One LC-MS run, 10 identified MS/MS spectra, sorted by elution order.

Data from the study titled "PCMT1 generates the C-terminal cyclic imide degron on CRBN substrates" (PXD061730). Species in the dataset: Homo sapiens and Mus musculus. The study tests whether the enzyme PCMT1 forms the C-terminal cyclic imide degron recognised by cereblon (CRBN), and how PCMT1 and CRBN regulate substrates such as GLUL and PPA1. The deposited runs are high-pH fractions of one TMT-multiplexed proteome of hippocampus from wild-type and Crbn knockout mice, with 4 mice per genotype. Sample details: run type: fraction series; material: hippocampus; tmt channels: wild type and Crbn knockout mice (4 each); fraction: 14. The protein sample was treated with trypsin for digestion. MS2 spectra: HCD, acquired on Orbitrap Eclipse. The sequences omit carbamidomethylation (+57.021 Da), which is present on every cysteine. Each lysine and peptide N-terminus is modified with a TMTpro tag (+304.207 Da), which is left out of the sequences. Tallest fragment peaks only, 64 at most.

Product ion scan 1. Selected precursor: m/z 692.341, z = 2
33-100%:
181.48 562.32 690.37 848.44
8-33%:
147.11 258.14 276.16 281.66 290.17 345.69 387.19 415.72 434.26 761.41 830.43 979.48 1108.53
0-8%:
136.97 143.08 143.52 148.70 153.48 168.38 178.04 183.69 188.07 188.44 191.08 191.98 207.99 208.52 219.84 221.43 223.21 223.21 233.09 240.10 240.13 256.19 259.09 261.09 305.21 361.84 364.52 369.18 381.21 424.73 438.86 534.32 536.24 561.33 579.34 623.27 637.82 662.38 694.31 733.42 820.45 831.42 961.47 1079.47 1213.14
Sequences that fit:
- EVEADDVM[+15.9949]R, 90%
Elemental formula: C50[13C]7H95N13[15N]2O22S; Theoretical neutral mass: 1382.6672 Da; Share of listed intensity explained: 17%; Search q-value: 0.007; Precursor neutral mass: 1382.667 Da
Explained peaks: y4 (536.24), b1 +E (434.26), b3 +VE (662.38), b4 +A (733.42), b5 +D (848.44), b5-H2O (830.43), a5 (820.45)

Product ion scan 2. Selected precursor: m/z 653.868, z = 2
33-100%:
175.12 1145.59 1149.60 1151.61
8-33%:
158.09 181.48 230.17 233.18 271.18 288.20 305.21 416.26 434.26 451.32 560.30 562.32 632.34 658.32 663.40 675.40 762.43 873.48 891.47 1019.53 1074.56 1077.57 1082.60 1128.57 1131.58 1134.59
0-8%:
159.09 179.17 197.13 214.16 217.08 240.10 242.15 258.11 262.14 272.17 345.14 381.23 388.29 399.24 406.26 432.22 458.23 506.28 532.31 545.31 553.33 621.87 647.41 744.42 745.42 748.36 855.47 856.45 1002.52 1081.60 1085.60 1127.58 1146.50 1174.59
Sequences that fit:
- EQISEQLR, 99%
Elemental formula: C49[13C]7H96N14[15N]2O19; Theoretical neutral mass: 1305.7213 Da; Share of listed intensity explained: 39%; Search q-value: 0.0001; Precursor neutral mass: 1305.721 Da
Explained peaks: y1 +R (175.12), y2 +L (288.20), y3 +Q (416.26), y4 +E (545.31), y5 +S (632.34), y6 +I (745.42), y7 +Q (873.48), b1 +E (434.26), b2 +Q (562.32), b3 +I (675.40), b4 +S (762.43), b5 +E (891.47), b6 +Q (1019.53), y1-NH3 (158.09), y2-NH3 (271.18), y3-NH3 (399.24), y7-H2O (855.47), y7-NH3 (856.45), b4-H2O (744.42), a1 (406.26), a3 (647.41), internal-SEQ (345.14), internal-QISE (458.23), whole tag (305.21)

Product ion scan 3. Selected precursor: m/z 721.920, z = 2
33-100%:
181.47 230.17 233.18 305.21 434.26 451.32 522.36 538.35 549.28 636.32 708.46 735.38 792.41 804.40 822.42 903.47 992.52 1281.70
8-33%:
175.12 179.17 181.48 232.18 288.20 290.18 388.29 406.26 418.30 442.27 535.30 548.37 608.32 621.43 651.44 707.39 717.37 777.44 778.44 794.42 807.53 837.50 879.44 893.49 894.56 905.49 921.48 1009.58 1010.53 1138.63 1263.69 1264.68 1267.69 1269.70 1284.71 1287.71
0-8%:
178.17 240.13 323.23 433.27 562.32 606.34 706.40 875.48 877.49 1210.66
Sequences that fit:
- EDSVSVAK, 99%
Elemental formula: C50[13C]14H109N11[15N]4O21; Theoretical neutral mass: 1441.8274 Da; Share of listed intensity explained: 52%; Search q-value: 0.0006; Precursor neutral mass: 1441.825 Da
Explained peaks: y1 +K (451.32), y2 +A (522.36), y3 +V (621.43), y4 +S (708.46), y5 +V (807.53), y6 +S (894.56), y7 +D (1009.58), b1 +E (434.26), b2 +D (549.28), b3 +S (636.32), b4 +V (735.38), b5 +S (822.42), b6 +V (921.48), b7 +A (992.52), b4-H2O (717.37), b5-H2O (804.40), b6-H2O (903.47), a1 (406.26), a3 (608.32), a4 (707.39), a5 (794.42), a6 (893.49), whole tag (305.21)

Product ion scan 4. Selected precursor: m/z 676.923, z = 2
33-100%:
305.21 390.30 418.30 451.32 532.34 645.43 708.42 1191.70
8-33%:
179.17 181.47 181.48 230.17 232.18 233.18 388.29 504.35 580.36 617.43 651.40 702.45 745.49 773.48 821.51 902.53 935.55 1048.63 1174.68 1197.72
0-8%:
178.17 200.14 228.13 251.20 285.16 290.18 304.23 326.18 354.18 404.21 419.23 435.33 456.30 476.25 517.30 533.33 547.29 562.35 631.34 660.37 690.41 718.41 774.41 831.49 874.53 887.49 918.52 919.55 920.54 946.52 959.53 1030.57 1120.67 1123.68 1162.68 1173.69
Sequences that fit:
- LNIGAEK, 99%
Elemental formula: C48[13C]14H107N11[15N]4O17; Theoretical neutral mass: 1351.8320 Da; Share of listed intensity explained: 69%; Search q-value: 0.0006; Precursor neutral mass: 1351.831 Da
Explained peaks: y1 +K (451.32), y2 +E (580.36), y3 +A (651.40), y4 +G (708.42), y5 +I (821.51), y6 +N (935.55), b1 +L (418.30), b2 +N (532.34), b3 +I (645.43), b4 +G (702.45), b5 +A (773.48), b6 +E (902.53), y2-H2O (562.35), y4-H2O (690.41), y6-NH3 (918.52), a1 (390.30), a2 (504.35), a3 (617.43), a5 (745.49), a6 (874.53), internal-NI-CO (200.14), internal-NI (228.13), internal-NIG (285.16), whole tag (305.21)

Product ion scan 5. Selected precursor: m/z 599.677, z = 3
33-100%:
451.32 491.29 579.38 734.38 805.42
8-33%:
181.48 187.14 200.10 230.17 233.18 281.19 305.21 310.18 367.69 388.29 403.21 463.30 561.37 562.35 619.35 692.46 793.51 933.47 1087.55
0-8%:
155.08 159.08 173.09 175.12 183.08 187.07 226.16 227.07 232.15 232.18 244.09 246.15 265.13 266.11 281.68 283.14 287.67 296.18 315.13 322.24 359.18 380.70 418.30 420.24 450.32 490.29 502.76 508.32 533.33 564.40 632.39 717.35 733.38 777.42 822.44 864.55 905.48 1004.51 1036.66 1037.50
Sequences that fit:
- WQDAQATLQK, 99%
Elemental formula: C68[13C]14H131N17[15N]4O23; Theoretical neutral mass: 1796.0078 Da; Share of listed intensity explained: 69%; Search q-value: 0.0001; Precursor neutral mass: 1796.009 Da
Explained peaks: y1 +K (451.32), y1++ (226.16), y2 +Q (579.38), y3 +L (692.46), y4 +T (793.51), y5 +A (864.55), b1 +W (491.29), b2 +Q (619.35), b3 +D (734.38), b4 +A (805.42), b5 +Q (933.47), b6 +A (1004.51), y2-H2O (561.37), y2-NH3 (562.35), y2-NH3++ (281.68), b3-NH3 (717.35), b7-H2O (1087.55), a1 (463.30), a4 (777.42), a5 (905.48), internal-AT-H2O (155.08), internal-DA-CO (159.08), internal-AT (173.09), internal-DA (187.07), internal-AQ (200.10), internal-QD (244.09), internal-QDA (315.13), whole tag (305.21)

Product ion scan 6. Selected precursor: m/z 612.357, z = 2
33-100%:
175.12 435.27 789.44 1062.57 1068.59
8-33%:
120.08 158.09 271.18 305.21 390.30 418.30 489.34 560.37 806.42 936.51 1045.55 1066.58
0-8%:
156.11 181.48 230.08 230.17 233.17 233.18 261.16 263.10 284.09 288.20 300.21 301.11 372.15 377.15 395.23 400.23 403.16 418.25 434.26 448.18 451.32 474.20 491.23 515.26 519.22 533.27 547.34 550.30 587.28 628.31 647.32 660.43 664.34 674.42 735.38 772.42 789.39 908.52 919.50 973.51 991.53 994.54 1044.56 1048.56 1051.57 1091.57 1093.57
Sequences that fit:
- LAANDFLR, 99%
Elemental formula: C49[13C]7H91N13[15N]2O15; Theoretical neutral mass: 1222.6995 Da; Share of listed intensity explained: 58%; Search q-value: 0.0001; Precursor neutral mass: 1222.699 Da
Explained peaks: y1 +R (175.12), y2 +L (288.20), y3 +F (435.27), y4 +D (550.30), y5 +N (664.34), y6 +A (735.38), y7 +A (806.42), b1 +L (418.30), b2 +A (489.34), b3 +A (560.37), b4 +N (674.42), b5 +D (789.44), b6 +F (936.51), y1-NH3 (158.09), y2-NH3 (271.18), y3-NH3 (418.25), y4-NH3 (533.27), y5-NH3 (647.32), y7-NH3 (789.39), b5-NH3 (772.42), a1 (390.30), a6 (908.52), internal-ND (230.08), internal-FL-CO (233.17), internal-FL (261.16), internal-DF (263.10), internal-AND (301.11), internal-AAND (372.15), internal-NDF (377.15), internal-ANDF (448.18), imm(F) (120.08), whole tag (305.21)

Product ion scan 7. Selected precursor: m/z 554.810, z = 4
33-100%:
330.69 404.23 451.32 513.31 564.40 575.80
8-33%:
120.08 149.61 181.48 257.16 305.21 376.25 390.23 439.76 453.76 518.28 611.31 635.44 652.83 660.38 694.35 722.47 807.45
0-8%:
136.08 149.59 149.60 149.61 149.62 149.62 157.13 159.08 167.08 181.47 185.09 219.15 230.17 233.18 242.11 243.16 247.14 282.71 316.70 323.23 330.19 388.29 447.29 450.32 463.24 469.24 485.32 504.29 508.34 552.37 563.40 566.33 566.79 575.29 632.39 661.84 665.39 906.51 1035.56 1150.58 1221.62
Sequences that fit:
- AHFFVEDATTASALK, 99%
Elemental formula: C89[13C]14H160N20[15N]4O29; Theoretical neutral mass: 2215.2134 Da; Share of listed intensity explained: 77%; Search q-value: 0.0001; Precursor neutral mass: 2215.211 Da
Explained peaks: y1 +K (451.32), y2 +L (564.40), y2++ (282.71), y3 +A (635.44), y4 +S (722.47), b1 +A (376.25), b2 +H (513.31), b2++ (257.16), b3 +F (660.38), b3++ (330.69), b4 +F (807.45), b4++ (404.23), b5 +V (906.51), b5++ (453.76), b6 +E (1035.56), b6++ (518.28), b7 +D (1150.58), b7++ (575.80), b8 +A (1221.62), b8++ (611.31), b9++ +T (661.84), b7-H2O++ (566.79), b9-H2O++ (652.83), a2 (485.32), a3 (632.39), internal-AS (159.08), internal-FV-CO (219.15), internal-FV (247.14), imm(F) (120.08), whole tag (305.21)

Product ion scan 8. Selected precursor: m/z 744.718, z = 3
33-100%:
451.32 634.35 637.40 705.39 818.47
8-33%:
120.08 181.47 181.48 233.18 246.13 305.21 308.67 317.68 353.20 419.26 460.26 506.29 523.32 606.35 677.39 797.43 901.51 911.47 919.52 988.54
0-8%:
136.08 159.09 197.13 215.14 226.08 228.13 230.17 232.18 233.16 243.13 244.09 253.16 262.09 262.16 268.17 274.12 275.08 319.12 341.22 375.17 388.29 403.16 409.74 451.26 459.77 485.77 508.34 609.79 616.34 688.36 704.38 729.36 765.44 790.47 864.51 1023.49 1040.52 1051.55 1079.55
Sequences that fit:
- NSQALTCLENCWK, 99%
Elemental formula: C83[13C]14H156N22[15N]4O29S2; Theoretical neutral mass: 2231.1324 Da; Share of listed intensity explained: 70%; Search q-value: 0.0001; Precursor neutral mass: 2231.132 Da
Explained peaks: y1 +K (451.32), y2 +W (637.40), y3 +C (797.43), y4 +N (911.47), y5 +E (1040.52), b1 +N (419.26), b2 +S (506.29), b3 +Q (634.35), b4 +A (705.39), b5 +L (818.47), b6 +T (919.52), b7 +C (1079.55), y5-NH3 (1023.49), b3-H2O (616.34), b4-NH3 (688.36), b6-H2O (901.51), a3 (606.35), a4 (677.39), a5 (790.47), a7 (1051.55), internal-LT-H2O (197.13), internal-LT (215.14), internal-EN-H2O (226.08), internal-LE (243.13), internal-EN (244.09), internal-CL-CO (246.13), internal-TC (262.09), internal-CL (274.12), internal-NC (275.08), internal-LTC (375.17), internal-CLE (403.16), imm(W) (159.09), whole tag (305.21)

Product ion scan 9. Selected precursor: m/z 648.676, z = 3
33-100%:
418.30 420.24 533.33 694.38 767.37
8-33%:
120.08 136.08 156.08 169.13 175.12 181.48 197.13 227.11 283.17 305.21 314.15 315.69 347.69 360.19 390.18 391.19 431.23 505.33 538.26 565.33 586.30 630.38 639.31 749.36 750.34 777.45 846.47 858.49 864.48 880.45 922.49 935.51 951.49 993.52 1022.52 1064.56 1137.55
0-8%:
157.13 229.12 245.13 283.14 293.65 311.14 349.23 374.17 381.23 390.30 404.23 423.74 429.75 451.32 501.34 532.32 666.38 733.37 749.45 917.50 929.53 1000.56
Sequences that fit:
- LM[+15.9949]ELDAAIQTFSER, 99%
Elemental formula: C78[13C]7H139N19[15N]2O28S; Theoretical neutral mass: 1942.9995 Da; Share of listed intensity explained: 44%; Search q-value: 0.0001; Precursor neutral mass: 1943.006 Da
Explained peaks: y1 +R (175.12), y3 +SE (391.19), y4 +F (538.26), y5 +T (639.31), y6 +Q (767.37), y7 +I (880.45), y8 +A (951.49), y9 +A (1022.52), y10 +D (1137.55), b1 +L (418.30), b2 +M[+15.9949] (565.33), b3 +E (694.38), b5 +LD (922.49), b6 +A (993.52), b7 +A (1064.56), y3-NH3 (374.17), y6-H2O (749.36), y6-NH3 (750.34), b2-CH4SO (501.34), b3-CH4SO (630.38), b5-CH4SO (858.49), b6-CH4SO (929.53), b7-CH4SO (1000.56), a1 (390.30), a3 (666.38), imm(F) (120.08), whole tag (305.21)

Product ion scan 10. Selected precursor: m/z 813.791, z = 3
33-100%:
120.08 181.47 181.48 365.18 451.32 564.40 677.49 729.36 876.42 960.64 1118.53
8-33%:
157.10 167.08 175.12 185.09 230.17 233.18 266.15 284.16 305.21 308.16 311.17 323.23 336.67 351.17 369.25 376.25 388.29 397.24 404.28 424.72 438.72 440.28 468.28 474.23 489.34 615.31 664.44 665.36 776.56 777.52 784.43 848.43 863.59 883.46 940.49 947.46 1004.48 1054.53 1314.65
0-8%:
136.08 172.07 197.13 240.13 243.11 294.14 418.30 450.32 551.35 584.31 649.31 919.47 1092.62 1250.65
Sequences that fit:
- YM[+15.9949]GGFAGNITFPSVILK, 99%
Elemental formula: C102[13C]14H181N21[15N]4O29S; Theoretical neutral mass: 2438.3529 Da; Share of listed intensity explained: 67%; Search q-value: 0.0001; Precursor neutral mass: 2438.351 Da
Explained peaks: y1 +K (451.32), y2 +L (564.40), y3 +I (677.49), y4 +V (776.56), y5 +S (863.59), y6 +P (960.64), b1 +Y (468.28), b2 +M[+15.9949] (615.31), b4 +GG (729.36), b5 +F (876.42), b6 +A (947.46), b7 +G (1004.48), b8 +N (1118.53), b4-CH4SO (665.36), b6-CH4SO (883.46), b7-CH4SO (940.49), b8-CH4SO (1054.53), b10-H2O (1314.65), a1 (440.28), a5 (848.43), a6 (919.47), internal-PS-CO (157.10), internal-PS-H2O (167.08), internal-GN (172.07), internal-PS (185.09), internal-AGN (243.11), internal-PSV-H2O (266.15), internal-PSV (284.16), internal-PSVI (397.24), imm(F) (120.08), imm(Y) (136.08), whole tag (305.21)